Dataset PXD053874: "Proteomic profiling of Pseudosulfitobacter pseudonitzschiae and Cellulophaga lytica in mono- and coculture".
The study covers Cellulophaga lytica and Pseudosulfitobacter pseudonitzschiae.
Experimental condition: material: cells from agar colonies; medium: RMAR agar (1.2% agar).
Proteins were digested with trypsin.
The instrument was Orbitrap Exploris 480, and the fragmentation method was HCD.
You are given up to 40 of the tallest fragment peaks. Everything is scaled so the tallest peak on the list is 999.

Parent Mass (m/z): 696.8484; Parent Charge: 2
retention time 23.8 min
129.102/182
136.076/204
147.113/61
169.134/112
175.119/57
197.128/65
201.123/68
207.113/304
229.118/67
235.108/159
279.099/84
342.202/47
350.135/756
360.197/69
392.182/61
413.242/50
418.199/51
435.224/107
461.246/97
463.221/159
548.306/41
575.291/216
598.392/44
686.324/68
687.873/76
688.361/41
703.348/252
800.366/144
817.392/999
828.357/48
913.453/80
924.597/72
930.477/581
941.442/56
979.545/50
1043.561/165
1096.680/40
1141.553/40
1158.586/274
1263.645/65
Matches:
- AYDLLNQNTNAR: 99%
Modified residues: none | Monoisotopic mass: 1391.6793 Da | Precursor error: +2.1 ppm | Intensity explained: 83% | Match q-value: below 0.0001 | From protein: Outer membrane protein beta-barrel domain-containing protein (Celly_0699, F0RBR7) | Position in protein: 856-867 | Measured neutral mass: 1391.682 Da | Stretches of unproven order: A1-Y2, N10-A11
Explained peaks: {"136.076": "Imm-Y", "175.119": "y1", "201.123": "DL-CO internal", "207.113": "a2", "229.118": "DL internal", "235.108": "b2", "279.099": "YD internal", "342.202": "DLL internal", "350.135": "b3", "360.197": "y3", "392.182": "YDL internal", "435.224": "a4", "461.246": "y4", "463.221": "b4", "575.291": "y5", "686.324": "y6-NH3", "703.348": "y6", "800.366": "y7-NH3", "817.392": "y7", "913.453": "y8-NH3", "930.477": "y8", "1043.561": "y9", "1141.553": "y10-NH3", "1158.586": "y10"}